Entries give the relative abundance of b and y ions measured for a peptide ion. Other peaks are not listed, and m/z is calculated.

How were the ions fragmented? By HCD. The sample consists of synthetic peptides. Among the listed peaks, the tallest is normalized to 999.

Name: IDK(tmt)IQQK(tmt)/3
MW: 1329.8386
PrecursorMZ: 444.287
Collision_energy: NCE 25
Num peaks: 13
229.118 130 b2
293.692 270 b3(2+)
316.700 140 y3(2+)
350.234 50 b4(2+)
376.276 639 y1
414.263 140 b5(2+)
478.292 50 b6(2+)
504.334 999 y2
551.871 230 y5(2+)
586.376 739 b3
609.385 180 y6(2+)
632.393 549 y3
699.460 290 b4

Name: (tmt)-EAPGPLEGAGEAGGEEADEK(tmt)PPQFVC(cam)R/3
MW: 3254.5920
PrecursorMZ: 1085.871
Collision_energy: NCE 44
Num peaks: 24
175.119 140 y1
335.150 60 y2
359.213 999 b1
430.250 509 b2
434.218 50 y3
527.303 70 b3
581.286 80 y4
584.324 539 b4
630.858 30 y8(2+)
681.377 30 b5
695.379 40 y9(2+)
709.345 30 y5
794.461 90 b6
806.398 130 y6
903.451 470 y7
923.504 70 b7
980.525 40 b8
1051.562 20 b9
1108.584 20 b10
1237.626 20 b11
1260.708 40 y8
1389.751 70 y9
1504.778 10 y10
1575.815 10 y11

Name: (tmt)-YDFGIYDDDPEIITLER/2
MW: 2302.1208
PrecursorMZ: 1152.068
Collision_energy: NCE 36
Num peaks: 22
175.119 140 y1
304.162 20 y2
393.234 110 b1
417.246 20 y3
508.260 410 b2
518.293 60 y4
631.377 20 y5
655.329 90 b3
712.350 220 b4
744.461 60 y6
825.434 160 b5
970.557 999 y8
988.498 50 b6
1085.584 110 y9
1103.525 90 b7
1200.611 70 y10
1218.552 120 b8
1333.579 350 b9
1478.701 40 y12
1559.674 70 b11
1648.807 20 y14
1795.875 20 y15

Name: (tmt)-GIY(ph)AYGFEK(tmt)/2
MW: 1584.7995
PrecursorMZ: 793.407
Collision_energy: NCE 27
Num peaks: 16
287.192 480 b1
376.276 999 y1
400.276 539 b2
505.318 330 y2
643.305 200 b3
652.387 190 y3
709.408 500 y4
714.343 460 b4
872.472 240 y5
877.406 370 b5
934.427 150 b6
943.509 170 y6
1081.496 130 b7
1186.538 220 y7
1210.538 370 b8
1299.622 160 y8

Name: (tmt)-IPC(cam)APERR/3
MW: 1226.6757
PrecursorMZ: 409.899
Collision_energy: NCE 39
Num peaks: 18
166.114 290 y2(2+)
175.119 629 y1
279.161 140 y4(2+)
314.680 50 y5(2+)
331.220 90 y2
343.254 999 b1
394.695 40 y6(2+)
440.307 30 b2
443.222 829 y7(2+)
460.263 20 y3
527.289 20 b7(2+)
557.315 120 y4
600.338 190 b3
628.353 40 y5
671.375 40 b4
788.383 20 y6
885.436 40 y7
897.470 20 b6

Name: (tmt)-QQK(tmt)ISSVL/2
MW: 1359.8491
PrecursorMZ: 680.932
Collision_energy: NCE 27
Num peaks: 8
231.170 20 y2
358.229 100 b1
478.818 220 b4(2+)
486.287 30 b2
522.334 210 b5(2+)
565.850 440 b6(2+)
615.385 999 b7(2+)
1003.635 30 y7

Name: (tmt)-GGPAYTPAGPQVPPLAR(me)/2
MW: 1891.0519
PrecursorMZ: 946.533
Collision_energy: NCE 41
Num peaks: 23
189.135 919 y1
260.172 70 y2
287.192 470 b1
344.213 769 b2
373.256 20 y3
441.266 190 b3
470.309 60 y4
512.303 999 b4
567.361 639 y5
666.430 60 y6
675.366 689 b5
776.414 509 b6
873.467 20 b7
891.541 60 y8
944.504 100 b8
948.562 70 y9
1001.525 130 b9
1019.600 30 y10
1116.652 190 y11
1217.700 30 y12
1226.637 30 b11
1325.705 20 b12
1380.763 20 y13

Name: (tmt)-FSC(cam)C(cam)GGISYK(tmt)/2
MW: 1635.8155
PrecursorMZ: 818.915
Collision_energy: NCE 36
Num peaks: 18
376.276 999 y1
377.239 659 b1
464.271 330 b2
539.339 430 y2
624.301 210 b3
626.371 949 y3
739.455 190 y4
784.332 230 b4
796.477 110 y5
841.353 90 b5
853.498 320 y6
898.375 599 b6
1011.459 619 b7
1013.529 340 y7
1098.491 480 b8
1173.559 260 y8
1260.591 549 y9
1261.554 350 b9

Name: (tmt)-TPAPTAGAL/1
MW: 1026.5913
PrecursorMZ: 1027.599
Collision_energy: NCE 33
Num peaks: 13
203.139 20 y2
260.160 10 y3
331.218 929 b1
428.271 30 b2
432.245 30 y5
499.308 999 b3
529.298 829 y6
596.361 20 b4
600.335 70 y7
697.388 759 y8
768.445 240 b6
825.467 170 b7
896.504 200 b8

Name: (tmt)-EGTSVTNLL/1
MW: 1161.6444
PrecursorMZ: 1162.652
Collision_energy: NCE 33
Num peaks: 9
245.186 20 y2
359.213 430 b1
416.234 190 b2
517.282 420 b3
604.314 999 b4
703.382 839 b5
804.430 579 b6
918.473 999 b7
1031.557 519 b8

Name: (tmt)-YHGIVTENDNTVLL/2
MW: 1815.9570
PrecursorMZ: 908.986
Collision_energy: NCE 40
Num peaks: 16
132.102 10 y1
245.186 60 y2
393.234 390 b1
515.282 70 b7(2+)
530.292 390 b2
572.303 40 b8(2+)
587.314 999 b3
629.817 110 b9(2+)
686.838 20 b10(2+)
700.398 969 b4
799.466 539 b5
900.514 70 b6
1029.557 70 b7
1143.600 40 b8
1258.627 40 b9
1372.669 10 b10

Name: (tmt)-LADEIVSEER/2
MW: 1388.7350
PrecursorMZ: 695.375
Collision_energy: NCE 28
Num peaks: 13
175.119 599 y1
304.162 999 y2
343.254 300 b1
414.291 100 b2
529.318 599 b3
658.361 300 b4
732.389 100 y6
771.445 300 b5
861.431 300 y7
870.513 200 b6
1047.495 100 y9
1086.588 200 b8
1215.631 100 b9